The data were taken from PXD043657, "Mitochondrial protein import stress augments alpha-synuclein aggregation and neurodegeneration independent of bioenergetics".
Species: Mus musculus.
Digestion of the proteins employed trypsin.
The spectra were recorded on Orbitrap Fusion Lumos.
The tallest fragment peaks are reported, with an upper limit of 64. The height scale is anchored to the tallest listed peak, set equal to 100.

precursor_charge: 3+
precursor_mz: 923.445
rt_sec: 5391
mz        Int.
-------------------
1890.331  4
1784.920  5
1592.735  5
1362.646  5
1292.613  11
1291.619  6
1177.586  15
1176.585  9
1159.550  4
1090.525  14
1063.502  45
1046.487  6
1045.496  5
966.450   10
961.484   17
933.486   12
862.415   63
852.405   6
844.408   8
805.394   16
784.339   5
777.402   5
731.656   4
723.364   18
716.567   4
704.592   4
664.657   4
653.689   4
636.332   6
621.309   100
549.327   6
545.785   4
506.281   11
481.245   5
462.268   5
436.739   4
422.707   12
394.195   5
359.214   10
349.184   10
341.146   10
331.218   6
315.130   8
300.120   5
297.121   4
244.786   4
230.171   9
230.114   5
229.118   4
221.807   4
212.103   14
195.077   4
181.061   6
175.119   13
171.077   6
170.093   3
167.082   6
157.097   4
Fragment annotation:
175.12 y1 +R
349.18 y3 +SS
462.27 y4 +L
636.33 y6 +SS
723.36 y7 +S
852.41 y8 +E
966.45 y9 +N
1063.50 y10 +P
1176.59 y11 +L
1291.62 y12 +D
1362.65 y13 +A
359.21 b1 +[TMT6plex]-E
506.28 b2 +F
621.31 b3 +D
805.39 b5 +PS
862.42 b6 +G
961.48 b7 +V
1090.53 b8 +E
1592.74 b13
1045.50 y10-H2O
844.41 b6-H2O
1159.55 b9-H2O
331.22 a1
777.40 a5
933.49 a7
157.10 GV internal
212.10 PN internal
229.12 VE internal
230.11 TQ internal
300.12 DPS internal
315.13 QAD internal
341.15 PNE internal
230.17 cleaved tag
First choice: [TMT6plex]-EFDPSGVESTQADLPNESSSLSSR (0.99)
Mods: a TMT 6/10/11-plex tag on the N-terminus
Protein match: Ankyrin-2 (Ank2, Q8C8R3)
Residues the ladder does not order: P4-S5, S9-Q11